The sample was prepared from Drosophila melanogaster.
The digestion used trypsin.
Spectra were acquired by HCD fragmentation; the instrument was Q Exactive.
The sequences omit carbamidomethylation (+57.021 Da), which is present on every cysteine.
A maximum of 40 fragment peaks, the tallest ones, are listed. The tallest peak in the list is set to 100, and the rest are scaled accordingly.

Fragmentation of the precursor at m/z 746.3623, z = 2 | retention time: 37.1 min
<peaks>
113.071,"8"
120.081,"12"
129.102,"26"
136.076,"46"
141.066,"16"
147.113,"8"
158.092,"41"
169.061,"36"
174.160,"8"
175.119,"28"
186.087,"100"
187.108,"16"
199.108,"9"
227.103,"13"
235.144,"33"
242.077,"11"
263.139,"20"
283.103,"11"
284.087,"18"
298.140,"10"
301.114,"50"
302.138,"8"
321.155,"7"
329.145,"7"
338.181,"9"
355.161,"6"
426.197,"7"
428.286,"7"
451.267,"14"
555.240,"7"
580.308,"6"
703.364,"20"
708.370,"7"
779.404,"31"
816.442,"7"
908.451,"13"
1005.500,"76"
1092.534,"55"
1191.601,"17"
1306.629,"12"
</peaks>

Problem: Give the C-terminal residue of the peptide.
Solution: Arginine [R].

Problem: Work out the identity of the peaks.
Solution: y1 (175.119); y2 (338.181); y3 (451.267); y4 (580.308); y5 (708.370); y6 (779.404); y7 (908.451); y8 (1005.500); y9 (1092.534); y10 (1191.601); y11 (1306.629); b2 (186.087); b3 (301.114); y2-NH3 (321.155); b2-NH3 (169.061); b3-H2O (283.103); b3-NH3 (284.087); a2 (158.092); VS internal (187.108); PE-CO internal (199.108); PE internal (227.103); PEA internal (298.140); EAQ internal (329.145); PEAQ internal (426.197); PEAQE internal (555.240); Imm-Y (136.076)

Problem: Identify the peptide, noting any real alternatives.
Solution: NADVSPEAQELYR (0.90)

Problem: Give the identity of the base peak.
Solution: mz=186.087; ion=b2; description=the first 2 residues (NA), charge 1+

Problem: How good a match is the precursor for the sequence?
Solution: Error +6.6 ppm vs. calculated m/z 746.3573.

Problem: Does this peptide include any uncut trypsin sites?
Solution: Count: 0.